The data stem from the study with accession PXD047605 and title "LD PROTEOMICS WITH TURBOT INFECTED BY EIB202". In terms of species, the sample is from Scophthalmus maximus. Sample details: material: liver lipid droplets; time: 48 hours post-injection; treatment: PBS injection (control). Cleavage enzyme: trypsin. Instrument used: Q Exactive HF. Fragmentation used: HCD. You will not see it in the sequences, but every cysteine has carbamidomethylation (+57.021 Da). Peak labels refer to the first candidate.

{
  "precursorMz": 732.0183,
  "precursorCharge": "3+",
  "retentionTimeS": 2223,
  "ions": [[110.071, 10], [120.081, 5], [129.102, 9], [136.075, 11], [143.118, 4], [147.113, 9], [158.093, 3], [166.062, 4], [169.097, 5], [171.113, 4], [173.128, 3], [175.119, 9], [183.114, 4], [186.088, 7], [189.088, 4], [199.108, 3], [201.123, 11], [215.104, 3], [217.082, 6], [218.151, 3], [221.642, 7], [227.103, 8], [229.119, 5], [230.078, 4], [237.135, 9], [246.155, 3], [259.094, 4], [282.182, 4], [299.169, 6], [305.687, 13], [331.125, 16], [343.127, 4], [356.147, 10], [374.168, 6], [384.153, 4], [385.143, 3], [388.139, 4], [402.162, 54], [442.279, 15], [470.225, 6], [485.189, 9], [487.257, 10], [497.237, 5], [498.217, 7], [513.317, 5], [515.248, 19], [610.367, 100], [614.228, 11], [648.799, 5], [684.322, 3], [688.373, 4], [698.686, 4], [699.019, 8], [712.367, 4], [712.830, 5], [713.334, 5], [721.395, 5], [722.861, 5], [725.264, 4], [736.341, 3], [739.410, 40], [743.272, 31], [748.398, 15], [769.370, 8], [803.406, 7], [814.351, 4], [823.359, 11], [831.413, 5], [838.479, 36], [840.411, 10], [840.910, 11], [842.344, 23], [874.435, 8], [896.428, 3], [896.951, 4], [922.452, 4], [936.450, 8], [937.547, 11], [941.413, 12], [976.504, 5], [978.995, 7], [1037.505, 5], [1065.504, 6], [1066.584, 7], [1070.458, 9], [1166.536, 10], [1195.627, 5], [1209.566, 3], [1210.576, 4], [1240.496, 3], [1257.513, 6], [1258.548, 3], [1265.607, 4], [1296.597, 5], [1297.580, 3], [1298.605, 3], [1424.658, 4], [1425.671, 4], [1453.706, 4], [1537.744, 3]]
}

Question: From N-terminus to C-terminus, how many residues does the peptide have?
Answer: 20 residues long.

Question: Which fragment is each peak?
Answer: 175.12 [y1 +R]; 246.16 [y2 +A]; 442.28 [y4 +PV]; 221.64 [y4++]; 513.32 [y5 +A]; 610.37 [y6 +P]; 305.69 [y6++]; 739.41 [y7 +E]; 838.48 [y8 +V]; 937.55 [y9 +V]; 1066.58 [y10 +E]; 1195.63 [y11 +E]; 1453.71 [y13 +EE]; 840.41 [y15++ +PE]; 896.95 [y16++ +I]; 217.08 [b2 +SE]; 331.13 [b3 +N]; 402.16 [b4 +A]; 515.25 [b5 +I]; 1257.51 [b11]; 158.09 [y1-NH3]; 721.40 [y7-H2O]; 384.15 [b4-H2O]; 497.24 [b5-H2O]; 498.22 [b5-NH3]; 1240.50 [b11-NH3]; 189.09 [a2]; 374.17 [a4]; 143.12 [internal VA-CO]; 169.10 [internal PA]; 171.11 [internal VA]; 186.09 [internal NA]; 199.11 [internal PE-CO]; 201.12 [internal EV-CO]; 227.10 [internal PE]; 229.12 [internal EV]; 259.09 [internal EE]; 282.18 [internal AIP]; 299.17 [internal NAI]; 356.15 [internal PEE]; 485.19 [internal PEEE]; 614.23 [internal PEEEE]; 743.27 [internal PEEEEE]; 840.91 [y15++ isotope]

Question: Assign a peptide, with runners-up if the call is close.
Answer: SENAIPEEEEEVVEPAPVAR 0.90